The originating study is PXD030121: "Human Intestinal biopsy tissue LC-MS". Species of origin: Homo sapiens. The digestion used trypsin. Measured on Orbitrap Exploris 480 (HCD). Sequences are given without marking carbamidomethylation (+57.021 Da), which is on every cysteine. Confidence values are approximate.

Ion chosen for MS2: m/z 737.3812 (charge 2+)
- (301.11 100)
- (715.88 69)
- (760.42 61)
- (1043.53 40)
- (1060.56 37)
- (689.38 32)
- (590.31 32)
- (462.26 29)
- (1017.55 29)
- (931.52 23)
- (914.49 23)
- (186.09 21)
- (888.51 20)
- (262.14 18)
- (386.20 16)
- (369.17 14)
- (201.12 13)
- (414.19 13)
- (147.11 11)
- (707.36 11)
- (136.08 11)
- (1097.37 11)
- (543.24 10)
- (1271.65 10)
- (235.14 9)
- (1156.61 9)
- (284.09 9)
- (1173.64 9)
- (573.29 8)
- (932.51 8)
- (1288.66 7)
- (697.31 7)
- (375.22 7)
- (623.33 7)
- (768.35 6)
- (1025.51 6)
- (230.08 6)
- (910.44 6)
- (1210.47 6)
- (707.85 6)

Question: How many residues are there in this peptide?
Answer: 13 residues in total.

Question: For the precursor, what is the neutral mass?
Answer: 1472.748 Da, obtained as 2 × (m/z − 1.00728).

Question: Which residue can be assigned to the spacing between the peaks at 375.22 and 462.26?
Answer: Delta = 87.04; match: serine (S) (residue mass 87.03).

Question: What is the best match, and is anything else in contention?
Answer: ANDIEK(carb)AVQSLDK (fairly high, 90%)

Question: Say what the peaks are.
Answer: 147.11 [y1]; 262.14 [y2]; 375.22 [y3]; 462.26 [y4]; 590.31 [y5]; 689.38 [y6]; 760.42 [y7]; 931.52 [y8]; 1060.56 [y9]; 1173.64 [y10]; 1288.66 [y11]; 186.09 [b2]; 301.11 [b3]; 414.19 [b4]; 543.24 [b5]; 573.29 [y5-NH3]; 914.49 [y8-NH3]; 1043.53 [y9-NH3]; 1156.61 [y10-NH3]; 1271.65 [y11-NH3]; 284.09 [b3-NH3]; 697.31 [b6-NH3]; 768.35 [b7-NH3]; 386.20 [a4]; 201.12 [internal SL]; 230.08 [internal ND]

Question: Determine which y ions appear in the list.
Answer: y1, y2, y3, y4, y5, y6, y7, y8, y9, y10 and y11.